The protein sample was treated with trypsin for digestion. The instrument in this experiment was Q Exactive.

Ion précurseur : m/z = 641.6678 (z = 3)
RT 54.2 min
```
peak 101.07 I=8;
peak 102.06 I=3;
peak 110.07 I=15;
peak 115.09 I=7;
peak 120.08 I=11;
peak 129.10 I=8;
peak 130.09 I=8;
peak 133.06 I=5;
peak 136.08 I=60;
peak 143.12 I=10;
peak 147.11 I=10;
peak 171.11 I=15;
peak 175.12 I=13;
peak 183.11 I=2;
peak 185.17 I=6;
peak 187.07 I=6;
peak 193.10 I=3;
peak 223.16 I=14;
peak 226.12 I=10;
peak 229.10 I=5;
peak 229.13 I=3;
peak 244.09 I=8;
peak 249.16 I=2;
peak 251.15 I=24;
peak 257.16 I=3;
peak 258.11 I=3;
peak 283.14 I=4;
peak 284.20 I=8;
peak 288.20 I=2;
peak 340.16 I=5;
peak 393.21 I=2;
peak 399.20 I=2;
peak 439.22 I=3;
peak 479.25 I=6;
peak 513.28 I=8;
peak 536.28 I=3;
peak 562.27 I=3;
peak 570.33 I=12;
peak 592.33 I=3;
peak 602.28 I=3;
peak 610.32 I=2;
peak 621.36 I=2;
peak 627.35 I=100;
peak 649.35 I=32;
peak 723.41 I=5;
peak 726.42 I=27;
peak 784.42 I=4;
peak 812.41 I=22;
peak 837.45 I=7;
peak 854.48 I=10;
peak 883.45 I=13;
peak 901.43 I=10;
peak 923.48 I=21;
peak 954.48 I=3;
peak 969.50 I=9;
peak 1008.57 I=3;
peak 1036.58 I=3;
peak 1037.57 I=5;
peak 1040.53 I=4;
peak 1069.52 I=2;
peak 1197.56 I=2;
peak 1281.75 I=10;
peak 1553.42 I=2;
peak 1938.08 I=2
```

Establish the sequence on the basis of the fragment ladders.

With m/z 641.6678 and charge 3+, the precursor has a neutral mass of 1921.982 Da.

Reading the y ions from the C-terminus, with water plus a proton (19.018) as the start:
y1 175.12: +156.10 = R
y2 288.20: +113.08 = L/I
y(n) 570.33: +282.13 = a stretch of undetermined residues
y(n) 627.35: +57.02 = G
y(n) 726.42: +99.07 = V
y(n) 854.48: +128.06 = Q
y(n) 969.50: +115.02 = D
y(n) 1040.53: +71.03 = A
What is left from the last y ion to MH+: 882.46 = a stretch of undetermined residues

b ions, from the N-terminus, starting at a proton (1.007):
b2 251.15: +250.14 = perhaps H + L/I (order unknown)
b4 479.25: +228.10 = perhaps D + L/I, or E + V, or M + P, or N + N (order unknown)
b5 592.33: +113.08 = L/I
b6 649.35: +57.02 = G
b7 812.41: +163.06 = Y
b8 883.45: +71.04 = A
b9 954.48: +71.03 = A
b10 1069.52: +115.04 = D
b11 1197.56: +128.04 = Q

These singly charged ions give only part of the sequence: [250.14 Da][228.10 Da]LGYAADQVG[282.13 Da]LR. Leu and Ile weigh the same, so both are written L.

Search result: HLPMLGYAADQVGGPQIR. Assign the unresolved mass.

Gap 250.14 -> HL (250.143)
Gap 228.10 -> PM (228.093)
Gap 282.13 -> GPQ (282.133)
Whole peptide: calculated 1921.983 Da, measured 1921.982.

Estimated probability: 0.99
Fragment annotation: 101.07 is immonium Q, 110.07 is immonium H, 136.08 is immonium Y, 175.12 is y1, 187.07 is int. AD, 223.16 is a2, 226.12 is int. PQ, 229.10 is int. PM, 244.09 is int. DQ, 251.15 is b2, 257.16 is y4++, 258.11 is int. AAD, 283.14 is int. GPQ, 288.20 is y2, 340.16 is int. GGPQ, 399.20 is int. PMLG, 479.25 is b4, 570.33 is y5, 592.33 is b5, 610.32 is y6-NH3, 621.36 is a6, 627.35 is y6, 649.35 is b6, 726.42 is y7, 784.42 is a7, 812.41 is b7, 837.45 is y8-NH3, 854.48 is y8, 883.45 is b8, 954.48 is b9, 969.50 is y9, 1040.53 is y10, 1069.52 is b10, 1197.56 is b11
Likely interfering peptide: AVLVAVEYYEK/2 at m/z 642.35, with 147.11 is y1, 171.11 is b2, 284.20 is b3, 439.22 is y3, 602.28 is y4, 901.43 is y7